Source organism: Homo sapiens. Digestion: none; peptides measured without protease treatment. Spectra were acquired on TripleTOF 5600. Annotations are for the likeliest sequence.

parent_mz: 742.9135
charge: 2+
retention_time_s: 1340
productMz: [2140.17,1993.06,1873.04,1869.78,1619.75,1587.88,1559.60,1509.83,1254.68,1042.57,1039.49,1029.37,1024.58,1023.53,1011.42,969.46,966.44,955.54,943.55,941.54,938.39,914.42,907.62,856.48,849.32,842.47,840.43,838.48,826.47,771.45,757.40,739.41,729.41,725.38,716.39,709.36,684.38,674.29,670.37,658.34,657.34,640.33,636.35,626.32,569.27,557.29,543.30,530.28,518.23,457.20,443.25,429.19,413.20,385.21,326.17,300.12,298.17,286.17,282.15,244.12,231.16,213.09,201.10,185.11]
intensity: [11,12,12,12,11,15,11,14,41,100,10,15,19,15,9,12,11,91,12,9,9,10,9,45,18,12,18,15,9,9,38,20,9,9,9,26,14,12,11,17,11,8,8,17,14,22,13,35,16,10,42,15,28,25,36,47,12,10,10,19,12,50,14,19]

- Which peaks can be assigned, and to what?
  231.16 = y2 +IV | 443.25 = y4 +PD | 530.28 = y5 +S | 429.19 = b4 | 557.29 = b5 +K | 658.34 = b6 +T | 757.40 = b7 +V | 856.48 = b8 +V | 955.54 = b9 +V | 1042.57 = b10 +S | 1254.68 = b12 +PD | 684.38 = b13++ +I | 640.33 = b6-H2O | 739.41 = b7-H2O | 838.48 = b8-H2O | 1024.58 = b10-H2O | 286.17 = a3 | 729.41 = a7 | 213.09 = int(PD) | 244.12 = int(DK) | 300.12 = int(SPD) | 326.17 = int(PDI) | 413.20 = int(SPDI)

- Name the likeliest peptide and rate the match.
  IAEDKTVVVSPDIV, probability 99%

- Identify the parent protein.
  Polypeptide N-acetylgalactosaminyltransferase 6 (GALNT6, Q8NCL4), residues 286 to 299.

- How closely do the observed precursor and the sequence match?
  Calculated m/z: 742.9140; error: -0.6 ppm.

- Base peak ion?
  The m/z 1042.57 peak is b10, meaning the first 10 residues (IAEDKTVVVS), charge 1+.